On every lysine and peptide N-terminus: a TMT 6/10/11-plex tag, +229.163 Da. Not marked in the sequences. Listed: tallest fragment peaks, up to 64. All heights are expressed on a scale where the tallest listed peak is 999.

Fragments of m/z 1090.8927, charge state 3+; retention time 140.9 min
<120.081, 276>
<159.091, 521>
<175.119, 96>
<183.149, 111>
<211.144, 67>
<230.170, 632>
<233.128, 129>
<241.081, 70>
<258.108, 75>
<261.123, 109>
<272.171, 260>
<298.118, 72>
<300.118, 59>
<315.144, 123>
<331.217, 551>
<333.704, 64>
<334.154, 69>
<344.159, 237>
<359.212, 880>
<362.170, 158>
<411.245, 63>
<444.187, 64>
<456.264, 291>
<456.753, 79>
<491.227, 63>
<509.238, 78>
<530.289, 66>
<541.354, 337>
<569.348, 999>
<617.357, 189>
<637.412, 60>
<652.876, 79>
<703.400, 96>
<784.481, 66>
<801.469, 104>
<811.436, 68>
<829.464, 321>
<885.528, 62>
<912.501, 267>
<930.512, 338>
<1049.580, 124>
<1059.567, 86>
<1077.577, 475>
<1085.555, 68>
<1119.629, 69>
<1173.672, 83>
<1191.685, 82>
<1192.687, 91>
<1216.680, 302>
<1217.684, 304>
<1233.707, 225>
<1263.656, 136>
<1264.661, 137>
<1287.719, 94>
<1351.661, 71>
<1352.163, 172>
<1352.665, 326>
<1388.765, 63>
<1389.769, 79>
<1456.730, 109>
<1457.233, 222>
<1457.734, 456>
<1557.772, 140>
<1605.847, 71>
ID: EPLPYTFWQEESETAPSFTFLLRPR, near certain, 99%
Mods: only the fixed ones | Formula: C151[13C]4H225N34[15N]O43 | Theoretical neutral mass: 3269.6600 Da | Precursor mass error: -1.1 ppm | Protein match: Bent, isoform F (bt, D1YSG0) | Order not fixed by the main ion series: P4-Y5, Q9-E11, S12-E13, P16-L21, L22-R23
Explained peaks: y1 +R (175.12), y2 +P (272.17), y4 +LR (541.35), y10 (1233.71), y10²⁺ (617.36), y11²⁺ +A (652.88), y12²⁺ +T (703.40), y14²⁺ +SE (811.44), y22²⁺ (1351.66), y24²⁺ +PL (1456.73), b1 +E (359.21), b2 +P (456.26), b3 +L (569.35), b5 +PY (829.46), b6 +T (930.51), b7 +F (1077.58), b8 +W (1263.66), y3-NH3 (411.25), y5-NH3 (637.41), y6-NH3 (784.48), y7-NH3 (885.53), y9-NH3 (1119.63), y10-NH3 (1216.68), y11-NH3 (1287.72), y12-NH3 (1388.77), b6-H2O (912.50), b7-H2O (1059.57), a1 (331.22), a5 (801.47), a7 (1049.58), int PL-CO (183.15), int PL (211.14), int PY-CO (233.13), int QE (258.11), int PY (261.12), int WQ (315.14), int FW (334.15), int PYT-H2O (344.16), int PYT (362.17), int WQE (444.19), int PYTF (509.24), imm F (120.08), imm W (159.09), whole tag (230.17), y10-NH3 iso1 (1217.68), b8 iso1 (1264.66), y22²⁺ iso1 (1352.16), y22²⁺ iso2 (1352.67), y12-NH3 iso1 (1389.77), y24²⁺ iso1 (1457.23), y24²⁺ iso2 (1457.73)

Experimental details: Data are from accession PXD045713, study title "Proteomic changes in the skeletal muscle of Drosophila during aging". The analysed material came from Drosophila melanogaster. The protease used was trypsin. MS2 spectra: HCD, acquired on Orbitrap Fusion.